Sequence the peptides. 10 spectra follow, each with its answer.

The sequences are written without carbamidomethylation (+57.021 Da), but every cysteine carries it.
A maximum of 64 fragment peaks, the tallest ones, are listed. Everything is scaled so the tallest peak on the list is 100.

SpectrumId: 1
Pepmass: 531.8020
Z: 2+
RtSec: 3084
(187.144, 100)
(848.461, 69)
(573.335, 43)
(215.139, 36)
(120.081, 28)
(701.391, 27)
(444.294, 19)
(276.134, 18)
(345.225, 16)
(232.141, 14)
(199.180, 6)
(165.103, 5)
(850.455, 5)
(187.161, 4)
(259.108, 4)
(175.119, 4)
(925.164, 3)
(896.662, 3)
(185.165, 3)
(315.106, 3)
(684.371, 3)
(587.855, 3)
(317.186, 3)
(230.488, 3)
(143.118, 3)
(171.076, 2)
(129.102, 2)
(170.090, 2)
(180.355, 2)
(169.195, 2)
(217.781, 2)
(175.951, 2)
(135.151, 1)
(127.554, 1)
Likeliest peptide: TLFQEVLGR (confident)
Precursor neutral mass: 1061.589 Da
Residues the ladder does not order: T1-L2
Fragment annotation: 187.14 [a2], 848.46 [y7], 573.34 [y5], 215.14 [b2], 120.08 [immonium F], 701.39 [y6], 444.29 [y4], 276.13 [internal FQ], 345.23 [y3], 232.14 [y2], 175.12 [y1], 684.37 [y6-NH3]

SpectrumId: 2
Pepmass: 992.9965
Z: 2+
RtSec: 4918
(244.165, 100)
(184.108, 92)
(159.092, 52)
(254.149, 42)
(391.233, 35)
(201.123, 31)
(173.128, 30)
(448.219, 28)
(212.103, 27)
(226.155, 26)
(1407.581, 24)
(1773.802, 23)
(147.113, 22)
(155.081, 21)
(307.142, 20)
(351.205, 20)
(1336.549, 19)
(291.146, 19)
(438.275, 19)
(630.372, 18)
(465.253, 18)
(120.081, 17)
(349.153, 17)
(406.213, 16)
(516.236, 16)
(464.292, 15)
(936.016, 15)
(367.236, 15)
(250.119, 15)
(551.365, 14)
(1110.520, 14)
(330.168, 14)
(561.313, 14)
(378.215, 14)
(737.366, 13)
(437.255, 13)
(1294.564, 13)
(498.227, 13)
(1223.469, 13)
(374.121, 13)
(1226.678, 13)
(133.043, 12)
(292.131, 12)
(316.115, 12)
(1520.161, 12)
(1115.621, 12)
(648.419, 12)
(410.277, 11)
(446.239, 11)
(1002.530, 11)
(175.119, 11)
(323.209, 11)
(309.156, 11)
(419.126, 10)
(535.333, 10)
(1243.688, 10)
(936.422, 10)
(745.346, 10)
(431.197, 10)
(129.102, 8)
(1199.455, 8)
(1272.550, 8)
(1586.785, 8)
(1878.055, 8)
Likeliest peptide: NPPGVLALLDEECWFPK (fairly confident)
Precursor neutral mass: 1983.978 Da
Residues the ladder does not order: N1-P2, G4-W14
Fragment annotation: 244.17 [y2], 184.11 [a2], 159.09 [immonium W], 254.15 [internal PGV], 391.23 [y3], 448.22 [b5-NH3], 212.10 [b2], 226.16 [y2-H2O], 147.11 [y1], 351.21 [internal PPGV], 291.15 [b3-H2O], 120.08 [immonium F], 349.15 [b4-NH3], 367.24 [internal PGVL], 374.12 [internal DEE], 133.04 [immonium C(cam)], 292.13 [b3-NH3], 309.16 [b3], 419.13 [internal EEC], 129.10 [y1-H2O]

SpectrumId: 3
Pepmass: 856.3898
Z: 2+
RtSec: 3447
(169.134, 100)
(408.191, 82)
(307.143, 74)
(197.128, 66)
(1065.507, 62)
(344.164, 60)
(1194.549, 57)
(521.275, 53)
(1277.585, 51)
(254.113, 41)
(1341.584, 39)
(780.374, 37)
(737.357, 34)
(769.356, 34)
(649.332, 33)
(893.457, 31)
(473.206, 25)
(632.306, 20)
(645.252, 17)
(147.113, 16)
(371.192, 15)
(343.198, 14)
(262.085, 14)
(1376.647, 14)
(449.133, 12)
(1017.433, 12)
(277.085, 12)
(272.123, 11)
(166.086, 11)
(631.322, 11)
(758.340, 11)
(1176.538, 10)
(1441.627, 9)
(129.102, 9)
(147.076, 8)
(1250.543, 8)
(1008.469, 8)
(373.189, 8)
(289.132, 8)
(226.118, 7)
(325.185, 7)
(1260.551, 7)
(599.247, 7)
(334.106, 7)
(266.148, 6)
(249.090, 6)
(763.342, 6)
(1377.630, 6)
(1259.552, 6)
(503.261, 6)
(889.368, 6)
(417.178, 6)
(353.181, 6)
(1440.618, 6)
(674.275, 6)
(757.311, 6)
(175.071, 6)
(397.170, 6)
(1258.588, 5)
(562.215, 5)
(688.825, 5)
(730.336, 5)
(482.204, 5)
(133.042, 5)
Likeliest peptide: SSPVM[+15.9949]EGDLMQLTCK (confident)
Precursor neutral mass: 1710.765 Da
Residues the ladder does not order: G7-D8
Fragment annotation: 169.13 [internal PV-CO], 408.19 [y3], 307.14 [y2], 197.13 [internal PV], 1065.51 [y9], 344.16 [internal PVM[+15.9949]], 1194.55 [y10], 521.28 [y4], 1277.59 [y11-CH4SO], 254.11 [b3-H2O], 1341.58 [y11], 780.37 [y6], 737.36 [y13-CH4SO(2+)], 769.36 [y13(2+)], 649.33 [y5], 893.46 [y7], 473.21 [internal PVM[+15.9949]E], 632.31 [y5-NH3], 645.25 [internal PVM[+15.9949]EGD], 147.11 [y1], 371.19 [b4], 343.20 [a4], 262.09 [internal TC], 1376.65 [y12-CH4SO], 449.13 [internal M[+15.9949]EGD], 277.09 [internal M[+15.9949]E], 272.12 [b3], 631.32 [y5-H2O], 1176.54 [y10-H2O], 129.10 [y1-H2O], 147.08 [a2], 373.19 [internal LMQ], 289.13 [y2-H2O], 334.11 [internal M[+15.9949]EG], 249.09 [internal M[+15.9949]E-CO], 763.34 [y6-NH3], 503.26 [y4-H2O], 417.18 [internal GDLM], 353.18 [b4-H2O], 175.07 [b2], 133.04 [immonium C(cam)]

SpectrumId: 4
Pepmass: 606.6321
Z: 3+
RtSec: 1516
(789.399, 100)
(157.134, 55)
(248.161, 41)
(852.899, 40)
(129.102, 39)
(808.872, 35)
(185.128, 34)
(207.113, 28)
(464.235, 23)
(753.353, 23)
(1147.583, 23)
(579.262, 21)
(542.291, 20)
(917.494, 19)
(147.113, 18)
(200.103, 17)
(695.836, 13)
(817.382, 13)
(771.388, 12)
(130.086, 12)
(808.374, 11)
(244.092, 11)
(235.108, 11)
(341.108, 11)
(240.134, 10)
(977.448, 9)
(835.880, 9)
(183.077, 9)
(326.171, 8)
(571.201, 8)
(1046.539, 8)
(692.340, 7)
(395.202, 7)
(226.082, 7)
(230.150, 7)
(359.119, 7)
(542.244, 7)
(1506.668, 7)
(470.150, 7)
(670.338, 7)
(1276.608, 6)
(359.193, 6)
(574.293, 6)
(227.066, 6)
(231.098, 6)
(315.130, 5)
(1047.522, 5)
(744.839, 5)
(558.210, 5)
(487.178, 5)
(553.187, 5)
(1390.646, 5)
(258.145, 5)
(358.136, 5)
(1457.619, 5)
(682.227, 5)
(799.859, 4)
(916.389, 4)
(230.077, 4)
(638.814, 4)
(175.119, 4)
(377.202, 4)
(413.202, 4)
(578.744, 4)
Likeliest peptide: IAQDNETEKPIDSETK (confident)
Precursor neutral mass: 1816.874 Da
Residues the ladder does not order: none
Fragment annotation: 789.40 [y7], 157.13 [a2], 248.16 [y2], 852.90 [y15(2+)], 129.10 [y1-H2O], 808.87 [y14-NH3(2+)], 185.13 [b2], 464.24 [y4], 753.35 [y13(2+)], 1147.58 [y10], 579.26 [y5], 917.49 [y8], 147.11 [y1], 200.10 [internal AQ], 695.84 [y12(2+)], 817.38 [y14(2+)], 771.39 [y7-H2O], 130.09 [y1-NH3], 808.37 [y14-H2O(2+)], 244.09 [internal QD], 341.11 [internal DNE-H2O], 240.13 [internal EK-H2O], 326.17 [internal PID], 1046.54 [y9], 692.34 [y6], 395.20 [y7(2+)], 230.15 [y2-H2O], 359.12 [internal DNE], 542.24 [internal PIDSE], 359.19 [y3-H2O], 574.29 [y10(2+)], 231.10 [internal ET], 315.13 [internal AQD], 744.84 [y13-NH3(2+)], 487.18 [internal QDNE], 258.15 [internal EK], 358.14 [internal QDN], 230.08 [internal DN], 638.81 [y11(2+)], 377.20 [y3], 413.20 [internal PIDS]

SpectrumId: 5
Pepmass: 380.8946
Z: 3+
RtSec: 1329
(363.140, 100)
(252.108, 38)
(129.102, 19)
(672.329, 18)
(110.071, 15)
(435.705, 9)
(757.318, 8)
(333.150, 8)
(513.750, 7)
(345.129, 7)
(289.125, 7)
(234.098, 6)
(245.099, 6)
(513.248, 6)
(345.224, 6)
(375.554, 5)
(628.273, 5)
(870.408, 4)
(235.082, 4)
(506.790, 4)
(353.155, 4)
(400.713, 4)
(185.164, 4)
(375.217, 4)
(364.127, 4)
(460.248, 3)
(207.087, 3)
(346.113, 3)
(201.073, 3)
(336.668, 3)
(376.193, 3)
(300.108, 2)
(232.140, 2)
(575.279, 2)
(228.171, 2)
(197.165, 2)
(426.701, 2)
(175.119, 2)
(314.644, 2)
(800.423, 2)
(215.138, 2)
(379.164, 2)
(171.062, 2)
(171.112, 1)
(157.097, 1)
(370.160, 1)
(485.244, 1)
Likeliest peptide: KLVKPDDIGR (fairly confident)
Precursor neutral mass: 1139.662 Da
Residues the ladder does not order: L2-V3
Fragment annotation: 672.33 [y6], 345.22 [y3], 375.55 [p-NH3(3+)+i], 506.79 [y9(2+)], 400.71 [y7(2+)], 375.22 [p-NH3(3+)], 460.25 [y4], 336.67 [y6(2+)], 232.14 [y2], 575.28 [y5], 175.12 [y1], 800.42 [y7]

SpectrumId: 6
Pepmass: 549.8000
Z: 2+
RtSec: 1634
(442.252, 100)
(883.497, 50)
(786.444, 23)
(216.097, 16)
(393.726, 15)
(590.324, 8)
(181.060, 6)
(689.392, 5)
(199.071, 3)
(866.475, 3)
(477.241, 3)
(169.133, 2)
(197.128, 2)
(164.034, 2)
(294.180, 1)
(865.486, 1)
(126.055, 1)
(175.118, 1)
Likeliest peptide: SQPPVLNTSR (confident)
Precursor neutral mass: 1097.585 Da
Residues the ladder does not order: S1-Q2, N7-S9
Fragment annotation: 442.25 [y8(2+)], 883.50 [y8], 786.44 [y7], 216.10 [b2], 393.73 [y7(2+)], 590.32 [y5], 689.39 [y6], 199.07 [b2-NH3], 866.48 [y8-NH3], 477.24 [y4], 169.13 [internal PV-CO], 197.13 [internal PV], 294.18 [internal PPV], 865.49 [y8-H2O], 175.12 [y1]

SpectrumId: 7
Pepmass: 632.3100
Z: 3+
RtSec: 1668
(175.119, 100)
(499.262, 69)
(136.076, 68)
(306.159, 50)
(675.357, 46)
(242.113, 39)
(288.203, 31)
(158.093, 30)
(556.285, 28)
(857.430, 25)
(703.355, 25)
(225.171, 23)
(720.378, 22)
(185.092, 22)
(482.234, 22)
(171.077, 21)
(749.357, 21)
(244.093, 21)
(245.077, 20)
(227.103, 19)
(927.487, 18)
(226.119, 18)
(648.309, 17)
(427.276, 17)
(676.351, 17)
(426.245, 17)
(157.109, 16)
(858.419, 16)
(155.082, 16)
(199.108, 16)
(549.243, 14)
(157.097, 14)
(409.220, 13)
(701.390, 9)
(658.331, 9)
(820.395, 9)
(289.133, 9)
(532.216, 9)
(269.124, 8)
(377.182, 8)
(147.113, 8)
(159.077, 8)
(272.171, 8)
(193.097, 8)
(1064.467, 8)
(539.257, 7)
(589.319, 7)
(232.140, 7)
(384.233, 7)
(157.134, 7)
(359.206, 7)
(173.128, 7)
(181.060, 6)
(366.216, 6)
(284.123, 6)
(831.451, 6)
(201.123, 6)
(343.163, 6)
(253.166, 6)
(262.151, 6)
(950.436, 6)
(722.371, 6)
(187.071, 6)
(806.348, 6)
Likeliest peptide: RLNDGFKDEATVNEMR (confident)
Precursor neutral mass: 1893.908 Da
Residues the ladder does not order: R1-N3, D8-E9, N13-E14
Fragment annotation: 175.12 [y1], 499.26 [b4], 306.16 [y2], 675.36 [a6], 158.09 [y1-NH3], 556.29 [b5], 703.36 [b6], 482.23 [b4-NH3], 749.36 [y6], 648.31 [y5], 157.11 [y1-H2O], 549.24 [y4], 820.40 [y7], 289.13 [y2-NH3], 532.22 [y4-NH3], 1064.47 [y9], 539.26 [b5-NH3], 384.23 [b3], 831.45 [b7], 343.16 [internal LND], 253.17 [b2-NH3]

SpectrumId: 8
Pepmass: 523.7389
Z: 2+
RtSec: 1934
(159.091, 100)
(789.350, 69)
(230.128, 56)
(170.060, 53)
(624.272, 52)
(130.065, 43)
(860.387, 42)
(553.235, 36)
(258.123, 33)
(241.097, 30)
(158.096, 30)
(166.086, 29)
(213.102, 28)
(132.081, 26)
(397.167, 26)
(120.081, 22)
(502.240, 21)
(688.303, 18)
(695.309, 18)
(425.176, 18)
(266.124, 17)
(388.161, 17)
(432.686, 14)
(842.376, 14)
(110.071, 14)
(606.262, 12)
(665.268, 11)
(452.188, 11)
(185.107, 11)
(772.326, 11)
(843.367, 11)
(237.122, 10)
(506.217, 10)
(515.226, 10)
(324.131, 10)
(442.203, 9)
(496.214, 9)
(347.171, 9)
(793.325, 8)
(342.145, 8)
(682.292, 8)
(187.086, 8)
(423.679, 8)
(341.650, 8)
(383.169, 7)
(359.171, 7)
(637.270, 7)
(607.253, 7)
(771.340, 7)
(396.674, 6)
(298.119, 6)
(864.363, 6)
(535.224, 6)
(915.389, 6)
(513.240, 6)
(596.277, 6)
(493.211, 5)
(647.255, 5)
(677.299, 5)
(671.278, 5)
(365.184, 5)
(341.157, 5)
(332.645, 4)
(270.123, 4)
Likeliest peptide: WATGEHQAF (confident)
Precursor neutral mass: 1045.463 Da
Residues the ladder does not order: G4-E5
Fragment annotation: 159.09 [immonium W], 789.35 [y7], 230.13 [a2], 860.39 [y8], 258.12 [b2], 166.09 [y1], 397.17 [b7-NH3(2+)], 120.08 [immonium F], 502.24 [y4], 688.30 [y6], 425.18 [internal TGEH], 266.12 [internal HQ], 432.69 [b8-NH3(2+)], 842.38 [y8-H2O], 110.07 [immonium H], 452.19 [internal GEHQ], 772.33 [y7-NH3], 843.37 [y8-NH3], 237.12 [y2], 515.23 [p-NH3(2+)], 324.13 [internal GEH], 347.17 [y3-H2O], 793.33 [b7-NH3], 682.29 [b6], 341.65 [b6(2+)], 359.17 [b3], 771.34 [y7-H2O], 396.67 [b7-H2O(2+)], 864.36 [b8-NH3], 671.28 [y6-NH3], 365.18 [y3], 341.16 [b3-H2O], 332.65 [b6-H2O(2+)]

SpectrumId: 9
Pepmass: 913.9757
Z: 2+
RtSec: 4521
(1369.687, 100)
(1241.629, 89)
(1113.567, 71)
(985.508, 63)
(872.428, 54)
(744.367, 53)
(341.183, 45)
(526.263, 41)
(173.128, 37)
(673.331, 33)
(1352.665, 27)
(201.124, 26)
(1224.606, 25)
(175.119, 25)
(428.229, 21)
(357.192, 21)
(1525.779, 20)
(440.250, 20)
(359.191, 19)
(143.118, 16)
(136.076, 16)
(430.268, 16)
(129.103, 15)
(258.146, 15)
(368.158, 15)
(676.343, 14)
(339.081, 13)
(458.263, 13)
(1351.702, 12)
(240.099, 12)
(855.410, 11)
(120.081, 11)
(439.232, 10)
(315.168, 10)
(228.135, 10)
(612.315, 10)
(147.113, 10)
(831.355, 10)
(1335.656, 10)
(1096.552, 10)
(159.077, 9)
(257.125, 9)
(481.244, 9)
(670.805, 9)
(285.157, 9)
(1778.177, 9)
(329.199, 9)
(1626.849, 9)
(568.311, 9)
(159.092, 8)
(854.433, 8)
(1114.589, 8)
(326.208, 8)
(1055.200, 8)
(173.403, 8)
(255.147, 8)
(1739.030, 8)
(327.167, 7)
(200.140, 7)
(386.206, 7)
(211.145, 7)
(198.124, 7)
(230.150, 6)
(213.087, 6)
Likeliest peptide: SLTGVQQQLQAFSTYR (confident)
Precursor neutral mass: 1825.937 Da
Residues the ladder does not order: S1-L2, T14-Y15
Fragment annotation: 1369.69 [y11], 1241.63 [y10], 1113.57 [y9], 985.51 [y8], 872.43 [y7], 744.37 [y6], 341.18 [b4-H2O], 526.26 [y4], 173.13 [a2], 673.33 [y5], 1352.67 [y11-NH3], 201.12 [b2], 1224.61 [y10-NH3], 175.12 [y1], 1525.78 [y13], 440.25 [b5-H2O], 359.19 [b4], 136.08 [immonium Y], 430.27 [a5], 258.15 [internal TGV], 676.34 [y11-H2O(2+)], 458.26 [b5], 120.08 [immonium F], 439.23 [y3], 228.14 [internal VQ], 612.32 [y10-H2O(2+)], 1096.55 [y9-NH3], 159.08 [internal TG], 257.13 [internal QQ], 285.16 [internal GVQ], 568.31 [b6-H2O], 200.14 [internal VQ-CO], 386.21 [internal TGVQ]

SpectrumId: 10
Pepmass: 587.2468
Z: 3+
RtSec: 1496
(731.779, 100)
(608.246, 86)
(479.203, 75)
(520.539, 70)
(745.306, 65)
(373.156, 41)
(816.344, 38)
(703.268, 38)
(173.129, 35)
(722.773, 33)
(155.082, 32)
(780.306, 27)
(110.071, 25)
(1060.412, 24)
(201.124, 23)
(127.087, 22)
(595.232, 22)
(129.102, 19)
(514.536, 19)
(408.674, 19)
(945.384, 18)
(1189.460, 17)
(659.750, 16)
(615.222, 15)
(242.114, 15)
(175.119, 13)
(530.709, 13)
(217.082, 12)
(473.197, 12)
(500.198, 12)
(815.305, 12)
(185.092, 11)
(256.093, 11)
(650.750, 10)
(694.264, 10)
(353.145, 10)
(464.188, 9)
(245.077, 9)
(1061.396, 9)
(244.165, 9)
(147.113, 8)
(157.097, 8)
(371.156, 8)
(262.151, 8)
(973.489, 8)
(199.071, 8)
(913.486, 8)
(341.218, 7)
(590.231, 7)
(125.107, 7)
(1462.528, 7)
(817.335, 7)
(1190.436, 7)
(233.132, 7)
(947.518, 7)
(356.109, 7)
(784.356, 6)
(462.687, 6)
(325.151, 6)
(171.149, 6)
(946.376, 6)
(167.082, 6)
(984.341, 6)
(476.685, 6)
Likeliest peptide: LSPGSEEDEAHEGCSR (confident)
Precursor neutral mass: 1758.719 Da
Residues the ladder does not order: L1-S2, G13-C14
Fragment annotation: 731.78 [y13(2+)], 608.25 [y5], 479.20 [y4], 520.54 [y14(3+)], 745.31 [y6], 373.16 [y6(2+)], 816.34 [y7], 703.27 [y12(2+)], 173.13 [a2], 722.77 [y13-H2O(2+)], 155.08 [internal PG], 780.31 [y14(2+)], 110.07 [immonium H], 1060.41 [y9], 201.12 [b2], 127.09 [internal PG-CO], 595.23 [y10(2+)], 408.67 [y7(2+)], 945.38 [y8], 1189.46 [y10], 659.75 [y11(2+)], 615.22 [internal PGSEED], 242.11 [internal SPG], 175.12 [y1], 530.71 [y9(2+)], 217.08 [internal SE], 473.20 [y8(2+)], 500.20 [internal PGSEE], 815.31 [y15-NH3(2+)], 185.09 [internal SP], 650.75 [y11-H2O(2+)], 694.26 [y12-H2O(2+)], 464.19 [y8-H2O(2+)], 245.08 [internal ED], 157.10 [internal SP-CO], 371.16 [internal PGSE], 262.15 [y2], 199.07 [internal SE-H2O], 590.23 [y5-H2O], 167.08 [internal SP-H2O]

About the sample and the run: Sample from Homo sapiens. Fragmentation by HCD.